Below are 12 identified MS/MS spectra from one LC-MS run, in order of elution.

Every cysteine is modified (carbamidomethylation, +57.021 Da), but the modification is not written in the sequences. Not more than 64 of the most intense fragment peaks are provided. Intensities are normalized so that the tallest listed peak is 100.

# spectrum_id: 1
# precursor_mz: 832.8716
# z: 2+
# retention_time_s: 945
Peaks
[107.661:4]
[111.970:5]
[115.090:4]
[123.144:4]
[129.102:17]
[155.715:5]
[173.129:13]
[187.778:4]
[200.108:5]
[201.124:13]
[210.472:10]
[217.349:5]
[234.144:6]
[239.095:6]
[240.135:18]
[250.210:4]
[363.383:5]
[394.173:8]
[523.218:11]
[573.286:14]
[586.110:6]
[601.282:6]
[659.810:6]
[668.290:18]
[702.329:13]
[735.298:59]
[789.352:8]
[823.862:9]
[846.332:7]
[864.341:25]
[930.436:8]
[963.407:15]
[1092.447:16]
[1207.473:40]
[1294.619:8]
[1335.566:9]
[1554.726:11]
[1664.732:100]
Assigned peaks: y2+ +SK 234.14 | y3+ +C 394.17 | y4+ +E 523.22 | y6+ +PD 735.30 | y7+ +E 864.34 | y8+ +V 963.41 | y9+ +E 1092.45 | y10+ +D 1207.47 | y11+ +K 1335.57 | y11++ 668.29 | y13++ +LE 789.35 | b2+ +SL 201.12 | b5+ +EKD 573.29 | b6+ +E 702.33 | b8+ +VE 930.44 | y1-H2O+ 129.10 | y7-H2O+ 846.33 | a2+ 173.13 | p-H2O++ 823.86 | p+ 1664.73
Leading candidate: SLEKDEVEPDECSK
Probability correct: 0.99
Chemical formula: C67H109N17O30S
Matched intensity: 78%
Protein match: Prosaposin isoform X1 (408808, A0A7M7GQ60)
Protein positions: 177-190
Precursor neutral mass: 1663.729 Da
Order not fixed by the main ion series: P9-D10, S13-K14

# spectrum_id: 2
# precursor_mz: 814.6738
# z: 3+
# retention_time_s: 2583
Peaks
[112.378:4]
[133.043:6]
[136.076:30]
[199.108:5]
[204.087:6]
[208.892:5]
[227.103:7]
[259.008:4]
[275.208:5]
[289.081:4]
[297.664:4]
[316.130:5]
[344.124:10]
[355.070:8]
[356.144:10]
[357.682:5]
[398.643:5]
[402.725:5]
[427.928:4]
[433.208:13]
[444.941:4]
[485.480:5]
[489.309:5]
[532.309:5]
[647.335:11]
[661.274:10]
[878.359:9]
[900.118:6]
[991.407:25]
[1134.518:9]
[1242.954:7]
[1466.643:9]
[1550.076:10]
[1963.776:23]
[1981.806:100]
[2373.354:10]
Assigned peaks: y2+ +KK 275.21 | y4+ +EQ 532.31 | y5+ +D 647.34 | y9+ 1134.52 | y12+ +TCA 1466.64 | y14++ +EC 878.36 | y16+ +PE 1981.81 | y16++ 991.41 | b3-H2O+ 344.12 | int PE-CO 199.11 | int PE 227.10 | int PEE 356.14 | imm(C(cam)) 133.04 | imm(Y) 136.08
Leading candidate: (pyro)-QSYVPEECTCACNNVDEQKK
Probability correct: 0.90
Chemical formula: C98H152N28O39S3
Matched intensity: 61%
Protein match: Uncharacterized protein LOC408666 (408666, A0A7M7M3X6)
Protein positions: 212-231
Precursor neutral mass: 2441.000 Da
Order not fixed by the main ion series: Q1-V4, P5-E6, E7-C8, T9-A11, C12-V15, E17-Q18

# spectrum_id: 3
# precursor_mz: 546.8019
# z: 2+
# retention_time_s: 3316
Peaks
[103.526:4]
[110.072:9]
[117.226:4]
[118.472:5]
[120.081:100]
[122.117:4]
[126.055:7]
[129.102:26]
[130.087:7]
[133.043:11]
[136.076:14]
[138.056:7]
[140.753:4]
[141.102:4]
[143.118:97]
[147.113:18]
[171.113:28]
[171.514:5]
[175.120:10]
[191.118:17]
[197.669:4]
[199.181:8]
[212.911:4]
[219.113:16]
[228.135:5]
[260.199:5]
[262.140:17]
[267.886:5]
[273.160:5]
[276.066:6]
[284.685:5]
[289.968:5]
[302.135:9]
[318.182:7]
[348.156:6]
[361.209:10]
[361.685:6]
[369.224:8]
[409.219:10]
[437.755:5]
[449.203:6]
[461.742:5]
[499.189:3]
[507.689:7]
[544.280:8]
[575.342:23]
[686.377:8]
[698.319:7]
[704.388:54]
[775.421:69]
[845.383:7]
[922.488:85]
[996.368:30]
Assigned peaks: y1+ +K 147.11 | y2+ +D 262.14 | y3+ +V 361.21 | y5+ +TL 575.34 | y6+ +E 704.39 | y7+ +A 775.42 | y8+ +F 922.49 | b2+ +AV 171.11 | b3+ +F 318.18 | y1-H2O+ 129.10 | y1-NH3+ 130.09 | y6-H2O+ 686.38 | a2+ 143.12 | int FA-CO 191.12 | int FA 219.11 | int AET 302.14 | int FAE 348.16 | int FAET 449.20 | imm(F) 120.08
Leading candidate: AVFAETLVDK
Probability correct: 0.99
Chemical formula: C50H81N11O16
Matched intensity: 72%
Protein match: C1q-like venom protein (C1q-VP, B8Y9E0)
Protein positions: 61-70
Precursor neutral mass: 1091.589 Da
Order not fixed by the main ion series: A1-V2, T6-L7

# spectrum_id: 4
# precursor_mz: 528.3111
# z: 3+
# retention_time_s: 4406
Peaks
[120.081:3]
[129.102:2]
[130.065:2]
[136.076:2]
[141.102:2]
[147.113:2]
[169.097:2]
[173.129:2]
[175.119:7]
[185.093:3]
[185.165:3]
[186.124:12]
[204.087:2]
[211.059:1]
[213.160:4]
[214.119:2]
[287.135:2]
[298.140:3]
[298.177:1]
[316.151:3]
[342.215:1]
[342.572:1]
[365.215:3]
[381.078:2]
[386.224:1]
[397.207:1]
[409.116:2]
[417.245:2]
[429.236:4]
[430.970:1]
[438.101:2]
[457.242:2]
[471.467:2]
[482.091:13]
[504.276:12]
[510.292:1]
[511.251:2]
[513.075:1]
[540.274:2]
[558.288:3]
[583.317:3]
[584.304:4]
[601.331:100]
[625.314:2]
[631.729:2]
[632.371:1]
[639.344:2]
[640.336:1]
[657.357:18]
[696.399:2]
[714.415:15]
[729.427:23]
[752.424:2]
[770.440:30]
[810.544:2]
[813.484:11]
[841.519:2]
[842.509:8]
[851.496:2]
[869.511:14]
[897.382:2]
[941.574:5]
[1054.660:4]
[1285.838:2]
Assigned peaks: y1+ +R 175.12 | y3+ +IE 417.25 | y4+ +S 504.28 | y5+ +P 601.33 | y6+ +L 714.42 | y7+ +V 813.48 | b3+ +KNV 342.22 | b4+ +D 457.24 | b5+ +T 558.29 | b6+ +V 657.36 | b7+ +L 770.44 | b8+ +V 869.51 | y2-NH3+ 287.14 | y5-H2O+ 583.32 | y5-NH3+ 584.30 | y6-H2O+ 696.40 | b5-H2O+ 540.27 | b6-H2O+ 639.34 | b6-NH3+ 640.34 | b7-H2O+ 752.42 | b8-H2O+ 851.50 | a8+ 841.52 | int PS 185.09 | int VL-CO 185.17 | int NV-CO 186.12 | int VL 213.16 | int NV 214.12 | int VDT-H2O 298.14 | int LPS 298.18 | int VDT 316.15 | int DTVL 429.24
Leading candidate: KNVDTVLVLPSIER
Probability correct: 0.99
Chemical formula: C70H123N19O22
Matched intensity: 72%
Precursor neutral mass: 1581.911 Da
Order not fixed by the main ion series: K1-V3, I12-E13

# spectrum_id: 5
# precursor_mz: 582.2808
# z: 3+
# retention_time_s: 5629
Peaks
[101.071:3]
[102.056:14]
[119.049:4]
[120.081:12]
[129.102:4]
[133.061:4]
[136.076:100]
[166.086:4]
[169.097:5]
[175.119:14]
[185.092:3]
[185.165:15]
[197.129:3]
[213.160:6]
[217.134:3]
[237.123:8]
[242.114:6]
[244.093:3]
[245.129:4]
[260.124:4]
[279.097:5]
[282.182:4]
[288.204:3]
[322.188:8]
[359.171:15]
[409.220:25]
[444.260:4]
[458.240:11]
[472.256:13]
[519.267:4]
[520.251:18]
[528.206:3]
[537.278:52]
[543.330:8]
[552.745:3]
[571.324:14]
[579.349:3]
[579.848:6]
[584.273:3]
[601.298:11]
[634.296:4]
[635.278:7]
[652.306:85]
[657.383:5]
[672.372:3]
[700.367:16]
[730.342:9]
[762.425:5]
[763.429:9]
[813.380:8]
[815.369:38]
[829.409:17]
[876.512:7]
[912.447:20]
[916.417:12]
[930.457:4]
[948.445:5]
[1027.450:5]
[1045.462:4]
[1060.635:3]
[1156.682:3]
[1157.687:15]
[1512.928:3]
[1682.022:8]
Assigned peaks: y1+ +R 175.12 | y2+ +F 322.19 | y3+ +S 409.22 | y4+ +Q 537.28 | y5+ +D 652.31 | y6+ +Y 815.37 | y7+ +T 916.42 | y8+ +E 1045.46 | b2+ +VP 197.13 | b4+ +FN 458.24 | b5+ +L 571.32 | b6+ +E 700.37 | b7+ +E 829.41 | b8+ +T 930.46 | y4-H2O+ 519.27 | y4-NH3+ 520.25 | y5-H2O+ 634.30 | y5-NH3+ 635.28 | y8-H2O+ 1027.45 | b8-H2O+ 912.45 | a5+ 543.33 | a6+ 672.37 | int PF-CO 217.13 | int DQ 244.09 | int PF 245.13 | int YD 279.10 | int PFN 359.17 | int PFNL 472.26 | int PFNLE 601.30 | int PFNLEE 730.34 | imm(Q) 101.07 | imm(E) 102.06 | imm(F) 120.08 | imm(Y) 136.08
Leading candidate: VPFNLEETYDQSFR
Probability correct: 0.99
Chemical formula: C79H113N19O26
Matched intensity: 78%
Precursor neutral mass: 1743.821 Da
Order not fixed by the main ion series: V1-P2, F3-N4

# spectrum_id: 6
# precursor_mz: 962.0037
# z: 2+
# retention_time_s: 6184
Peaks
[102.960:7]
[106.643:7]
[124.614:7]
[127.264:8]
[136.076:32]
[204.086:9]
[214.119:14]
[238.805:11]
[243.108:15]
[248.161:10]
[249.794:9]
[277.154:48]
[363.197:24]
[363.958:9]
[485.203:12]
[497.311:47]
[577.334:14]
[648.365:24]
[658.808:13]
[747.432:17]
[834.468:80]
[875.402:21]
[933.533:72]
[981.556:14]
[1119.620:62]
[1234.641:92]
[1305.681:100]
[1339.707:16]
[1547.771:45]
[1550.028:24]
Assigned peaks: y3+ +STR 363.20 | y5+ +TI 577.33 | y6+ +A 648.37 | y7+ +V 747.43 | y8+ +S 834.47 | y9+ +V 933.53 | y10+ +W 1119.62 | y11+ +D 1234.64 | y12+ +A 1305.68 | y14+ +NQ 1547.77 | b2+ +YI 277.15 | int VN 214.12 | int NQ 243.11 | imm(Y) 136.08
Leading candidate: YIVNQADWVSVATISTR
Probability correct: 0.99
Chemical formula: C86H135N23O27
Matched intensity: 74%
Protein match: Protein CREG1 (LOC551913, A0A7M7MSF1)
Protein positions: 92-108
Precursor neutral mass: 1921.993 Da
Order not fixed by the main ion series: Y1-I2, N4-Q5, T13-I14, S15-R17

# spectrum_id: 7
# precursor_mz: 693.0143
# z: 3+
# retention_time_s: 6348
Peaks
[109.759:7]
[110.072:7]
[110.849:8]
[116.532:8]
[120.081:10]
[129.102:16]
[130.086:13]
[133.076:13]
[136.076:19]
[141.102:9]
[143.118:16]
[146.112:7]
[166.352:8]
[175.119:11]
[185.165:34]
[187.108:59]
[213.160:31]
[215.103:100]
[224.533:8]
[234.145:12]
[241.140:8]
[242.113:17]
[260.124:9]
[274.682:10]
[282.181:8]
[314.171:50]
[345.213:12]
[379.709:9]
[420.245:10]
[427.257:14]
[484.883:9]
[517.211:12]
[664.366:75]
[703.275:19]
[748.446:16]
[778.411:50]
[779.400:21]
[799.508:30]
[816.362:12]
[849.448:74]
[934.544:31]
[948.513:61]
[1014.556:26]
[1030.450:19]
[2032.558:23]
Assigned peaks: y2+ +SK 234.15 | y4+ +SV 420.25 | y6+ +PF 664.37 | y7+ +N 778.41 | y8+ +A 849.45 | y9+ +V 948.51 | b2+ +DV 215.10 | b3+ +V 314.17 | b4+ +I 427.26 | b10+ 1030.45 | y1-H2O+ 129.10 | y1-NH3+ 130.09 | a2+ 187.11 | int VI-CO 185.17 | int VI 213.16 | imm(F) 120.08
Leading candidate: DVVIADCGAEVVANPFSVSK
Probability correct: 0.99
Chemical formula: C90H145N23O31S
Matched intensity: 61%
Protein match: Peptidyl-prolyl cis-trans isomerase (Ppib, A0A7M6UEA8)
Protein positions: 182-201
Precursor neutral mass: 2076.021 Da
Order not fixed by the main ion series: D1-V2, A5-E10, P15-F16, S17-V18, S19-K20

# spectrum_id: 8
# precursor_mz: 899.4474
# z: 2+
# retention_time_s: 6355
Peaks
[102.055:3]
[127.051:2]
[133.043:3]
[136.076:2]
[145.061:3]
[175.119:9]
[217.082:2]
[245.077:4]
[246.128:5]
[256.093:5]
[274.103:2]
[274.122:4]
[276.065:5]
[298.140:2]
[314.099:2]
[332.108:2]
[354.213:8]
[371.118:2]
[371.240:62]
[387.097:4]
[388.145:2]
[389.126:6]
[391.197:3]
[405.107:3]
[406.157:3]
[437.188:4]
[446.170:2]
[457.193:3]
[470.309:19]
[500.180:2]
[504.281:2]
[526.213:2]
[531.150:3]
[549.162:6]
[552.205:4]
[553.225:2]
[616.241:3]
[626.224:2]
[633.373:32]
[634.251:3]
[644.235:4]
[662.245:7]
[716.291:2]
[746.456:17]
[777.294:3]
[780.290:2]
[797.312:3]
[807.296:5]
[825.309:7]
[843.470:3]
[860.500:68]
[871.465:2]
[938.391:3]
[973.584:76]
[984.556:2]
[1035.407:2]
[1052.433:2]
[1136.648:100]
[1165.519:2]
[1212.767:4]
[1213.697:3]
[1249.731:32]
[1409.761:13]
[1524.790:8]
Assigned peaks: y1+ +R 175.12 | y3+ +PV 371.24 | y4+ +V 470.31 | y5+ +Y 633.37 | y6+ +I 746.46 | y7+ +N 860.50 | y8+ +I 973.58 | y9+ +Y 1136.65 | y10+ +L 1249.73 | y11+ +C 1409.76 | y12+ +D 1524.79 | b2+ +GS 145.06 | b3+ +E 274.10 | b5+ +DC 549.16 | b6+ +L 662.25 | b7+ +Y 825.31 | b8+ +I 938.39 | b9+ +N 1052.43 | b10+ +I 1165.52 | y3-NH3+ 354.21 | y7-NH3+ 843.47 | b2-H2O+ 127.05 | b3-H2O+ 256.09 | b4-H2O+ 371.12 | b5-H2O+ 531.15 | b6-H2O+ 644.24 | b7-H2O+ 807.30 | b9-NH3+ 1035.41 | a6+ 634.25 | a7+ 797.31 | int SE 217.08 | int ED 245.08 | int CL-CO 246.13 | int CL 274.12 | int DC 276.07 | int SED-H2O 314.10 | int SED 332.11 | int EDC-H2O 387.10 | int YIN 391.20 | int EDC 405.11 | int CLY 437.19 | int LYIN 504.28 | imm(E) 102.06 | imm(C(cam)) 133.04 | imm(Y) 136.08
Leading candidate: GSEDCLYINIYVPVR
Probability correct: 0.99
Chemical formula: C80H124N20O25S
Matched intensity: 92%
Protein match: Venom carboxylesterase-6 (B2D0J5)
Protein positions: 104-118
Precursor neutral mass: 1796.880 Da
Order not fixed by the main ion series: G1-S2, P13-V14

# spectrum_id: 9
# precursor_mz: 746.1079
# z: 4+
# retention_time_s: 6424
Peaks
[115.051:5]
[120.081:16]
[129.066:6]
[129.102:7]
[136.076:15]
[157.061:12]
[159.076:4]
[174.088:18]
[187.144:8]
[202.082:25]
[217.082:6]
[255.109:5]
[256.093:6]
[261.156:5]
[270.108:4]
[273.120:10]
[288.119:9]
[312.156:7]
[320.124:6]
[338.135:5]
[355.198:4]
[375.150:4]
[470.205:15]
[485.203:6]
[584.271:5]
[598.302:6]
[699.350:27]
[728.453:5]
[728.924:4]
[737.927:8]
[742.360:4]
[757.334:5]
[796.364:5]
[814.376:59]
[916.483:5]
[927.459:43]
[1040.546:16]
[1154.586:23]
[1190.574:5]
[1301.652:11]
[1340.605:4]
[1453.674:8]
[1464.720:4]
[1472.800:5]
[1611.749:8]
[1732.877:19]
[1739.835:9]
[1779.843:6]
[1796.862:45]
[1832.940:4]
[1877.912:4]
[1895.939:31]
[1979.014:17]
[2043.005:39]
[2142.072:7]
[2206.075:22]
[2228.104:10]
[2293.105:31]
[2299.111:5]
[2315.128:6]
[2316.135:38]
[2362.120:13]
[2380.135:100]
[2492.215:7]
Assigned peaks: y3+ +CYK 470.21 | y4+ +K 598.30 | y5+ +T 699.35 | y6+ +D 814.38 | y7+ +I 927.46 | y8+ +L 1040.55 | y9+ +N 1154.59 | y10+ +F 1301.65 | y11+ +Y 1464.72 | y12+ +M(ox) 1611.75 | y13+ +K 1739.84 | y14+ +G 1796.86 | y15+ +V 1895.94 | y16+ +F 2043.01 | y17+ +Y 2206.08 | y18+ +S 2293.11 | y19+ +S 2380.14 | y19++ 1190.57 | b2+ +NS 202.08 | b3+ +A 273.12 | y1-H2O+ 129.10 | y6-H2O+ 796.36 | y14-CH4SO+ 1732.88 | y14-NH3+ 1779.84 | y16-CH4SO+ 1979.01 | y17-CH4SO+ 2142.07 | y19-CH4SO+ 2316.14 | y19-H2O+ 2362.12 | b3-H2O+ 255.11 | b3-NH3+ 256.09 | b6-H2O+ 584.27 | a2+ 174.09 | int SA 159.08 | int DT 217.08 | int ADT-H2O 270.11 | int ADT 288.12 | int SSY-H2O 320.12 | int SSY 338.14 | int SADT 375.15 | int SSYF 485.20 | imm(F) 120.08 | imm(Y) 136.08
Leading candidate: NSADTISSYFVGKM(ox)YFNLIDTKCYK
Probability correct: 0.99
Chemical formula: C134H201N31O42S2
Matched intensity: 85%
Precursor neutral mass: 2980.402 Da
Order not fixed by the main ion series: N1-S2, D4-I6, C23-K25

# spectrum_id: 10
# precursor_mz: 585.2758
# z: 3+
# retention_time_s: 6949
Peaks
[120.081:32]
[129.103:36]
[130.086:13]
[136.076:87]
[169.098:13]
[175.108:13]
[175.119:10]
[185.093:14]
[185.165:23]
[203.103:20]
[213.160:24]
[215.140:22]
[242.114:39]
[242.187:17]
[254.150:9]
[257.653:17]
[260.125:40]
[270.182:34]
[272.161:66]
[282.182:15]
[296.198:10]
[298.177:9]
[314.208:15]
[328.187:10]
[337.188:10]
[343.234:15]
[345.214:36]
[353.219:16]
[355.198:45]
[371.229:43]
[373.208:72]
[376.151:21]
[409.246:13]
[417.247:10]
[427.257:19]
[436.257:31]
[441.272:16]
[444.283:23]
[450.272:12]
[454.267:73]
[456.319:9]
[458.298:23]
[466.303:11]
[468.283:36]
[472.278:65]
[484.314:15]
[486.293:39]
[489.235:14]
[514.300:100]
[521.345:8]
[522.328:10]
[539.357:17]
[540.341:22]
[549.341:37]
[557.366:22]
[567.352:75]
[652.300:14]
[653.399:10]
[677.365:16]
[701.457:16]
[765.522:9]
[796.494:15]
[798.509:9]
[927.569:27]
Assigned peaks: y1+ +R 175.12 | y3+ +LE 417.25 | y4+ +P 514.30 | y4++ 257.65 | y5+ +Y 677.37 | b3+ +DPY 376.15 | b4+ +L 489.24 | b5+ +Y 652.30 | a2+ 185.09 | imm(F) 120.08 | imm(Y) 136.08
Leading candidate: DPYLYYDFYPLER
Probability correct: 0.99
Chemical formula: C86H112N16O24
Matched intensity: 20%
Precursor neutral mass: 1752.806 Da
Order not fixed by the main ion series: D1-Y3, Y6-F8, L11-E12

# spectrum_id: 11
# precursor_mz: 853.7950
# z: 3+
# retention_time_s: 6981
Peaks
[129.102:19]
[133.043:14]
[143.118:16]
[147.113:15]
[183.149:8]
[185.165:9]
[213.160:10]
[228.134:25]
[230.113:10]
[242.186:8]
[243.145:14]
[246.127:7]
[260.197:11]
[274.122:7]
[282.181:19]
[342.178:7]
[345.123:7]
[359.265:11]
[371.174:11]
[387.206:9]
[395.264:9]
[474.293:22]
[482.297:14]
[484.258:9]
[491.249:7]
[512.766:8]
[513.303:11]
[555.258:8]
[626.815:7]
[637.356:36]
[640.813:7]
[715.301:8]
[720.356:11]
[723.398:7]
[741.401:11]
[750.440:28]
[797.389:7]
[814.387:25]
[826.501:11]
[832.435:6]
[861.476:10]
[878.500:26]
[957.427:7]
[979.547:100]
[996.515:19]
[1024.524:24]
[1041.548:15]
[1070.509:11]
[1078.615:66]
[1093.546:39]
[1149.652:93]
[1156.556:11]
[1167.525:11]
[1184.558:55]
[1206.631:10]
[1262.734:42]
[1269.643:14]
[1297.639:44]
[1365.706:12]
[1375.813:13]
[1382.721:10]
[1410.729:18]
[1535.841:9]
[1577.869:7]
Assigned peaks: y1+ +K 147.11 | y2+ +I 260.20 | y3+ +V 359.27 | y4+ +D 474.29 | y5+ +Y 637.36 | y6+ +I 750.44 | y7+ +Q 878.50 | y8+ +T 979.55 | y9+ +V 1078.62 | y10+ +A 1149.65 | y11+ +L 1262.73 | y12+ +L 1375.81 | y13+ +C 1535.84 | b2+ +VQ 228.13 | b3+ +N 342.18 | b7+ 814.39 | b9+ +PL 1024.52 | b9++ 512.77 | b10+ +C 1184.56 | b11+ +L 1297.64 | b12+ +L 1410.73 | y1-H2O+ 129.10 | y2-H2O+ 242.19 | y7-NH3+ 861.48 | b10-NH3+ 1167.53 | b11-NH3++ 640.81 | b15-H2O++ 832.44 | a10+ 1156.56 | a11+ 1269.64 | a12+ 1382.72 | int VI-CO 185.17 | int VI 213.16 | int TQ 230.11 | int NK 243.15 | int LC-CO 246.13 | int LC 274.12 | int PSC 345.12 | int CPL 371.17 | int LCL 387.21 | int PLCL 484.26 | int IYDV 491.25 | int PSCPL 555.26 | imm(C(cam)) 133.04
Leading candidate: VQNKPSCPLCLLAVTQIYDVIK
Probability correct: 0.99
Chemical formula: C114H191N29O33S2
Matched intensity: 78%
Protein match: Prosaposin isoform X1 (408808, A0A7M7GQ60)
Protein positions: 535-556
Precursor neutral mass: 2558.363 Da
Order not fixed by the main ion series: V1-Q2, K4-C7, P8-L9

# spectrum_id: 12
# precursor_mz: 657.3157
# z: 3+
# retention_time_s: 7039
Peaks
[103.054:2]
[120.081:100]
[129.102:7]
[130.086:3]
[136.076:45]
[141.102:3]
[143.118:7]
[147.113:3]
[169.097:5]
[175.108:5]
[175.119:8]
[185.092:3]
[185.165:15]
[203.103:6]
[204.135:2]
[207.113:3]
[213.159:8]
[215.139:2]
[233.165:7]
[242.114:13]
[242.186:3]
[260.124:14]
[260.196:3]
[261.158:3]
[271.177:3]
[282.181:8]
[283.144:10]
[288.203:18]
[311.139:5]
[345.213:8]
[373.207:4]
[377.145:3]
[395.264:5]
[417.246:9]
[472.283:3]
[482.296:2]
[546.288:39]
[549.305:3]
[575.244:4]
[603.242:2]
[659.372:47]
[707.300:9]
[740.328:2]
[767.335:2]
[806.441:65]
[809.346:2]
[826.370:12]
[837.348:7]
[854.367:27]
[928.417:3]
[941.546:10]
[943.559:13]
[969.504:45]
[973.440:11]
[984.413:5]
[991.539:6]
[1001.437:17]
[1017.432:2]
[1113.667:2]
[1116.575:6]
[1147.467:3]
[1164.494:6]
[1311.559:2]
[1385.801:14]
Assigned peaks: y1+ +R 175.12 | y2+ +I 288.20 | y3+ +E 417.25 | y4+ +E 546.29 | y5+ +I 659.37 | y6+ +F 806.44 | y7+ +Y 969.50 | y8+ +F 1116.58 | b6+ 707.30 | b7+ +F 854.37 | b8+ +F 1001.44 | b9+ +Y 1164.49 | b10+ +F 1311.56 | y2-NH3+ 271.18 | b5-H2O+ 575.24 | b7-NH3+ 837.35 | b8-NH3+ 984.41 | b9-NH3+ 1147.47 | a2+ 207.11 | a7+ 826.37 | a8+ 973.44 | int FI-CO 233.17 | int FI 261.16 | int FY-CO 283.14 | int FY 311.14 | int DNF 377.15 | imm(F) 120.08 | imm(Y) 136.08
Leading candidate: FSDKDNFFYFIEEIR
Probability correct: 0.99
Chemical formula: C94H128N20O27
Matched intensity: 72%
Protein match: chitinase (LOC408874, A0A7M7MKK8)
Protein positions: 4114-4128
Precursor neutral mass: 1968.925 Da
Order not fixed by the main ion series: F1-N6

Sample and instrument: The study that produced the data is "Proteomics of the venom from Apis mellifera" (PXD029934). Derived from Apis mellifera. Experimental condition: material: crude venom. The peptides come from proteins digested with trypsin. Mass spectrometer: Q Exactive HF-X.